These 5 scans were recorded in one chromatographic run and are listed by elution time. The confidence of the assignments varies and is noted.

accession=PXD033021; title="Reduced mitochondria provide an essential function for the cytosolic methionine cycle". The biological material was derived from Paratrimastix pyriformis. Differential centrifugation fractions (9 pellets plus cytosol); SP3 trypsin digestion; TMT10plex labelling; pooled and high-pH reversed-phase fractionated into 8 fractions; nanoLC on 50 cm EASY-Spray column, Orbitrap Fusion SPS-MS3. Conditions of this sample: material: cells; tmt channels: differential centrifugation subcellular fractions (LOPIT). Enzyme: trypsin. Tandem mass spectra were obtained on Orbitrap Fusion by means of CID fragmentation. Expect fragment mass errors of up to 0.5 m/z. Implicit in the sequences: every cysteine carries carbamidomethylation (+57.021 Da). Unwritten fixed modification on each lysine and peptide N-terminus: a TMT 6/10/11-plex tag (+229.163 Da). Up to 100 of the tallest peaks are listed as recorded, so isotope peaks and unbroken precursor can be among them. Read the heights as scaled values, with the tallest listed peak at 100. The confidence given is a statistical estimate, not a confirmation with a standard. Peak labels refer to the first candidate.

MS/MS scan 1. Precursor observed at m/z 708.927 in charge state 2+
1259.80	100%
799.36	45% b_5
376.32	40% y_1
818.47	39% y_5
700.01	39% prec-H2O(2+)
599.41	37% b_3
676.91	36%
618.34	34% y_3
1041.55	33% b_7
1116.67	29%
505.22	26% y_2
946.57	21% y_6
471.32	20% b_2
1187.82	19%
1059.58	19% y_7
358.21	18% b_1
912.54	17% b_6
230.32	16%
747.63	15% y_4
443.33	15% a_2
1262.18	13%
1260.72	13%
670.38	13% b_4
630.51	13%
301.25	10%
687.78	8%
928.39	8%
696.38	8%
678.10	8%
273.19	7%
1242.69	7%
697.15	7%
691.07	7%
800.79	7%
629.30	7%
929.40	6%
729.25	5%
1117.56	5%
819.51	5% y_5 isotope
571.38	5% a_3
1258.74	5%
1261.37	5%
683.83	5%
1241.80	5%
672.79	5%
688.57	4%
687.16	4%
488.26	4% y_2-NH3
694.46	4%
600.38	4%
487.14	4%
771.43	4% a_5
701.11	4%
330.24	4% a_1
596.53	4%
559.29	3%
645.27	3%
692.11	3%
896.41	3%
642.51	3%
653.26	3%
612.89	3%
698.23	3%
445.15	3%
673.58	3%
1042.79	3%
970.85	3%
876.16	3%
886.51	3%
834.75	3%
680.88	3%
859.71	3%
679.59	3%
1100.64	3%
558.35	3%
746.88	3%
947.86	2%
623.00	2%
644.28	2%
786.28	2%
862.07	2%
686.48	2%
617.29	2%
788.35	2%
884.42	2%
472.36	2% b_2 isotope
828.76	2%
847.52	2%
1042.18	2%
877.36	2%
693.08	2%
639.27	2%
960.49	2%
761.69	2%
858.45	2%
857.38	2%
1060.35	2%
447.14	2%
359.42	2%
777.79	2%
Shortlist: {"QLQAELEK": "45%", "QLQALEEK": "25%", "anything else": "30%"}
These differ by one swap of neighbours.

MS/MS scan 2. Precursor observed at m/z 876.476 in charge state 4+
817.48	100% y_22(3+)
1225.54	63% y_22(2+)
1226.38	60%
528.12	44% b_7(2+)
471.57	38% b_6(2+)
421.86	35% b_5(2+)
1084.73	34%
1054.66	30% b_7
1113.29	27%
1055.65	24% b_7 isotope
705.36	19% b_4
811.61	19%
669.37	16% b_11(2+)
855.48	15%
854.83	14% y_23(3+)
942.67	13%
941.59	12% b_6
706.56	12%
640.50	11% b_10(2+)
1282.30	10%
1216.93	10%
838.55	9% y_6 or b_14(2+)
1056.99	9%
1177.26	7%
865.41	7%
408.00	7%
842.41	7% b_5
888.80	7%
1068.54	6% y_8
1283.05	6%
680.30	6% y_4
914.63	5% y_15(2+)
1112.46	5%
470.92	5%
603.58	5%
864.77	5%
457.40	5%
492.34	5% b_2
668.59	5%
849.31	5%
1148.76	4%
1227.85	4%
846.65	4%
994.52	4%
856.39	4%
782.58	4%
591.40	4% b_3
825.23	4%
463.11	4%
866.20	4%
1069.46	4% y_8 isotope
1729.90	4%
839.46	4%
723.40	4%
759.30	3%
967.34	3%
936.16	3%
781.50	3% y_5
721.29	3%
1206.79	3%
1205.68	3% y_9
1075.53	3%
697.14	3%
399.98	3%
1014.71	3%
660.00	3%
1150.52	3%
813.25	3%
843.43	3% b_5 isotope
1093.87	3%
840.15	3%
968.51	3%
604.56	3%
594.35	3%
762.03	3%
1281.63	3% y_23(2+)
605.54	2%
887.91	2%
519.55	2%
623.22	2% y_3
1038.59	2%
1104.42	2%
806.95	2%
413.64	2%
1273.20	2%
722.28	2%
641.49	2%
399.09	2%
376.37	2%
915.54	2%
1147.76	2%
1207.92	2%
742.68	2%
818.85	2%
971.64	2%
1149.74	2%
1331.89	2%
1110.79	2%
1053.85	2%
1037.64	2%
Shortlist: {"YVVNHVLPGAGPEIVPDVVIHTEGTGCSK": "99%"}
Taxon: Paratrimastix pyriformis

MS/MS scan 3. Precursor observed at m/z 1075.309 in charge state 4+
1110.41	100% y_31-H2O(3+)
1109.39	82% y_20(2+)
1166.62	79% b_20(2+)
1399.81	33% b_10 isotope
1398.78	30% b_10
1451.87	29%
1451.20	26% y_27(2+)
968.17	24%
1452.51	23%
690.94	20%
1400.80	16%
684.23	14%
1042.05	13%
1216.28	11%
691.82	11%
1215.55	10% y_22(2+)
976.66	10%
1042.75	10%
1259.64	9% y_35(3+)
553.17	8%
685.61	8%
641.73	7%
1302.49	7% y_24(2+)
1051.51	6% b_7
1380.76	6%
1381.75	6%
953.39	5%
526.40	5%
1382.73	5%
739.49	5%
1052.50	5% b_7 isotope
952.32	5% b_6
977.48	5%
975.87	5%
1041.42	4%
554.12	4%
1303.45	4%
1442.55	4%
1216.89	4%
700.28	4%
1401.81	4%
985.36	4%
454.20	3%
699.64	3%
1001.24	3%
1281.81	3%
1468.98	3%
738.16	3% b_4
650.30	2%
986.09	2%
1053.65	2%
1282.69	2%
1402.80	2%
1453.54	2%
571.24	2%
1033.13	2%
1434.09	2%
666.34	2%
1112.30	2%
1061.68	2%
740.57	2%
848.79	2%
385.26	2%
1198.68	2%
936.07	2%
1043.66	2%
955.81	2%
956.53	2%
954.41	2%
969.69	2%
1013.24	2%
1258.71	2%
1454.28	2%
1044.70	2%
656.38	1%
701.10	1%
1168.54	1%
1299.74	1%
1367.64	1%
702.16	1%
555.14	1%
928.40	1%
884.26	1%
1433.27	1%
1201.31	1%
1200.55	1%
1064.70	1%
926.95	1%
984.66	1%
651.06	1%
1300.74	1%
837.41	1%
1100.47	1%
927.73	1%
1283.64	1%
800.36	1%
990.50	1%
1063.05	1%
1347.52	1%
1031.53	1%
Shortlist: {"EYTDVDVFTVPAESSVLPPGVTLNTEHQDLITPVMVR": "90%"}
Taxon: Paratrimastix pyriformis

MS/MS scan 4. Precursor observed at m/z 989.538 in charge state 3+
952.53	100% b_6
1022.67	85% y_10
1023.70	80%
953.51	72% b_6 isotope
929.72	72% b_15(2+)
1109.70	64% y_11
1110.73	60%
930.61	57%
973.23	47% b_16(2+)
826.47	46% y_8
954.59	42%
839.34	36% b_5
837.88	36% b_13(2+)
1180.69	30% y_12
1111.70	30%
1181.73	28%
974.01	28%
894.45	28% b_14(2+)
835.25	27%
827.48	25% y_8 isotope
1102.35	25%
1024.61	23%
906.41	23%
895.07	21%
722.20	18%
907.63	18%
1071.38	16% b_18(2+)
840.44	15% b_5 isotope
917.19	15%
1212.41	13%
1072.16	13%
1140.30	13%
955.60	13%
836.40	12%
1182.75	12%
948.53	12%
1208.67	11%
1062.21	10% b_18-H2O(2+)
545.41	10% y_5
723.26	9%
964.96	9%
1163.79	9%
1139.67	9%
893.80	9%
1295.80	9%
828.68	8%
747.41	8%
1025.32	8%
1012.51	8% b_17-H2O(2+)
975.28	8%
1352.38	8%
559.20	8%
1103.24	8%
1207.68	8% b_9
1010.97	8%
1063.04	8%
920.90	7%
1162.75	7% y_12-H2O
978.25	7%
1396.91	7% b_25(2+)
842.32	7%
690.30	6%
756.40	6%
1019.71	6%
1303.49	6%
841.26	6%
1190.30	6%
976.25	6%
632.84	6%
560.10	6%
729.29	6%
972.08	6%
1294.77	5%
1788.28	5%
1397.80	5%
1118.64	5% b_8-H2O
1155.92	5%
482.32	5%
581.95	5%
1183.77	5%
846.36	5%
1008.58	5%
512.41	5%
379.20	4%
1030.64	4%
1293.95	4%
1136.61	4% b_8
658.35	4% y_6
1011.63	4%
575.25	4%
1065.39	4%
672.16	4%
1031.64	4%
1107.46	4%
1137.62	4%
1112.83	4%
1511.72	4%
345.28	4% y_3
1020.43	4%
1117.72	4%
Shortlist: {"IYM(+15.99)SVLPSAGMDYLASPVPALSLGLR": "99%"}
Taxon: Paratrimastix pyriformis

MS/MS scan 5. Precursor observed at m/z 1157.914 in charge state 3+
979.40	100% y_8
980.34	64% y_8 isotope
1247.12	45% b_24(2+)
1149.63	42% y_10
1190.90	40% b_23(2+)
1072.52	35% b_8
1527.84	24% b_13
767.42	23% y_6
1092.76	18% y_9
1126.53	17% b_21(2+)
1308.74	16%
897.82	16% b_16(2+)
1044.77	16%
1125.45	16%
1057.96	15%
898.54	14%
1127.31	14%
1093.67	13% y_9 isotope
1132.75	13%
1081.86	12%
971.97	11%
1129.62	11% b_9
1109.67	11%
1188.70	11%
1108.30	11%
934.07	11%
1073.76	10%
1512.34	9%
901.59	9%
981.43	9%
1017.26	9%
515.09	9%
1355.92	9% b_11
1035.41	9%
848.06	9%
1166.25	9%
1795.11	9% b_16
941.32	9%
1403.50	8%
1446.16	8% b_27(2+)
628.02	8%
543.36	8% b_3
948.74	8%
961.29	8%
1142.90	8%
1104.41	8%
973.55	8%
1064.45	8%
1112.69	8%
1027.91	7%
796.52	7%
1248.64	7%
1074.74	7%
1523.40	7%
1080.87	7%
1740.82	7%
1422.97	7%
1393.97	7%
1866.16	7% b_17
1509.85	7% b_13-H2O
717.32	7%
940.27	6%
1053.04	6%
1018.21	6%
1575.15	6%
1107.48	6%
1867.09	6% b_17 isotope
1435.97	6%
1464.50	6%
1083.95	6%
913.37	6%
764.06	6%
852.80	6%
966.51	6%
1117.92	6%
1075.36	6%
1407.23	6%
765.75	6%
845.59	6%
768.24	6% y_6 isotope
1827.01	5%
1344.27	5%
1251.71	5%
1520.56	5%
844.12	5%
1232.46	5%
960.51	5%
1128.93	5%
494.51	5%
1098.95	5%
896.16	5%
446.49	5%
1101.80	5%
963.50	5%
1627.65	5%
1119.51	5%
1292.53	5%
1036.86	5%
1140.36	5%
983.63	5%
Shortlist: {"LAEVEGLMGPEGDPAVASVEAAGLPDWSFATR": "90%"}
Taxon: Paratrimastix pyriformis